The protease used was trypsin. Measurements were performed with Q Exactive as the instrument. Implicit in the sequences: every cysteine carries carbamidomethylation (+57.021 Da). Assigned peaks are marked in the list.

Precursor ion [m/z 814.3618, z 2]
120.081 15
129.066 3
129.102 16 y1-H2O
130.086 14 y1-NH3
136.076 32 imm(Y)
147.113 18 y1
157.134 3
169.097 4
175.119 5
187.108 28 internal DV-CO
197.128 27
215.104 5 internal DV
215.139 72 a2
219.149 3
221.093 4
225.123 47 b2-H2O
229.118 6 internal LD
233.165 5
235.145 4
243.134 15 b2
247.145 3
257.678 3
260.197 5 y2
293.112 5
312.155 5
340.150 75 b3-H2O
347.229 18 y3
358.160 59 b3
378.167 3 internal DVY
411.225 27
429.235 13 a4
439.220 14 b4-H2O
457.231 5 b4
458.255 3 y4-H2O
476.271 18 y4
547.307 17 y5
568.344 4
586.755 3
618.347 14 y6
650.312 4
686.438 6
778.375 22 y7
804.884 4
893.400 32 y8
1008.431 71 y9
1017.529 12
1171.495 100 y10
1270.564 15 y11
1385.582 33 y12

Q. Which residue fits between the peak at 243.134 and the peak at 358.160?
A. The spacing comes out at 115.026. That corresponds to aspartate (D), residue mass 115.027.

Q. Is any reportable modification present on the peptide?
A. Yes, report deamidation on N6.

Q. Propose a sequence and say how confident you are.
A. ELDVYN(+0.98)DCAAESLK 0.99

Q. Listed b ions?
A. b2, b3 and b4.

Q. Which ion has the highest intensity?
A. The peak at m/z 1171.495 is assigned to y10, which represents the last 10 residues (YNDCAAESLK), charge 1+.

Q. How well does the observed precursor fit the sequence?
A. Using the theoretical m/z of 814.3614, one obtains an error of +0.4 ppm.

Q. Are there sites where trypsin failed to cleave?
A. No, none.